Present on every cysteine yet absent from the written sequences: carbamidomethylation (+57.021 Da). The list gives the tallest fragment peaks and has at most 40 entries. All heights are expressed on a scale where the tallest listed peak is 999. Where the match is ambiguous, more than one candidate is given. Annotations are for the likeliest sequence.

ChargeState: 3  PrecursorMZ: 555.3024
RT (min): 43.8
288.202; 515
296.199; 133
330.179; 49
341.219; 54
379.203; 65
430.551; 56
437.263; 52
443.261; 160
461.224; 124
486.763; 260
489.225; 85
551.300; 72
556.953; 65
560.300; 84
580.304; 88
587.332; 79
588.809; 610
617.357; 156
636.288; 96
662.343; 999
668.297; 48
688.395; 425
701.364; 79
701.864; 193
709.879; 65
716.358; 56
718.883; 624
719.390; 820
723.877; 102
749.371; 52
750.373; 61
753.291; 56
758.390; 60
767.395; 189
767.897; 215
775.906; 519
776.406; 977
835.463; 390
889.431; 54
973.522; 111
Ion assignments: 288.202 [y2 +IR], 617.357 [y5 +TLD], 688.395 [y6 +A], 835.463 [y7 +F], 486.763 [y8++ +H], 560.300 [y9++ +F], 588.809 [y10++ +G], 662.343 [y11++ +F], 718.883 [y12++ +L], 775.906 [y13++ +N], 341.219 [b3 +INL], 709.879 [y12-H2O++], 767.395 [y13-NH3++], 489.225 [int FGFH], 719.390 [y12++ iso1], 767.897 [y13-NH3++ iso1]
First choice: INLFGFHFATLDIR
ID confidence: 99%
Competing matches: -
PTMs: none; Monoisotopic mass: 1662.8882 Da; Matched intensity: 68%; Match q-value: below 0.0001; Order not fixed by the main ion series: T10-D12, I13-R14

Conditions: The sample material stems from Flavobacterium sp. F52. The sample: strain: DSM2064 (UW101); material: whole cells; medium: minimal A medium with xyloglucan. Digested with trypsin. Acquisition instrument: Orbitrap Fusion.